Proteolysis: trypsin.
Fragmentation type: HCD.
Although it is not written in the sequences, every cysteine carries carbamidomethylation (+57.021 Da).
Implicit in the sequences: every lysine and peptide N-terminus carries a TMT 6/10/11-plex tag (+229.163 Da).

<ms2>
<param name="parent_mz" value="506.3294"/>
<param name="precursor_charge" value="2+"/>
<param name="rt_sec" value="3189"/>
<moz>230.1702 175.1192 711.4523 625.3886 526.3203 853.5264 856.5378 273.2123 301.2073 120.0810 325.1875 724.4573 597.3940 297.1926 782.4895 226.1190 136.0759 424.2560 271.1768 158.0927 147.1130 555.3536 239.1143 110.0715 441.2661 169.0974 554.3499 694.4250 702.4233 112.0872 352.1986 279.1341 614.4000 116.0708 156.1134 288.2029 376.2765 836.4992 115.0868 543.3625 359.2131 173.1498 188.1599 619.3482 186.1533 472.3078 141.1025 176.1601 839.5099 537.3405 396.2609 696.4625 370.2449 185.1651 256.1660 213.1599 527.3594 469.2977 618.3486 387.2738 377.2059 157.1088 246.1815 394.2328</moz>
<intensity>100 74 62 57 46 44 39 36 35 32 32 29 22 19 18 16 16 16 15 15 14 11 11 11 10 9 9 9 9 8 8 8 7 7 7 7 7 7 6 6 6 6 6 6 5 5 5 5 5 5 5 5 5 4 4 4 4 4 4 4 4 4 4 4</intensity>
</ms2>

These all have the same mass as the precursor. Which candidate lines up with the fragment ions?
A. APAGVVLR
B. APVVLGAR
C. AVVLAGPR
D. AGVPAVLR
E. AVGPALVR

A, which is APAGVVLR.

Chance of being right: 99%
Labelled peaks: 112.0872 -> imm(R-NH3), 141.1025 -> internal PA-CO, 157.1088 -> y(1)-H2O, 158.0927 -> y(1)-NH3, 169.0974 -> internal PA, 175.1192 -> y(1), 185.1651 -> internal VL-CO, 213.1599 -> internal VL, 226.1190 -> internal PAG, 230.1702 -> tag ion, 256.1660 -> internal GVV, 271.1768 -> y(2)-NH3, 273.2123 -> a(1), 288.2029 -> y(2), 301.2073 -> b(1), 325.1875 -> internal PAGV, 370.2449 -> y(3)-NH3, 387.2738 -> y(3), 424.2560 -> internal PAGVV, 469.2977 -> b(3), 526.3203 -> b(4), 537.3405 -> internal PAGVVL, 543.3625 -> y(5), 597.3940 -> a(5), 614.4000 -> y(6), 625.3886 -> b(5), 694.4250 -> y(7)-NH3, 696.4625 -> a(6), 711.4523 -> y(7), 724.4573 -> b(6)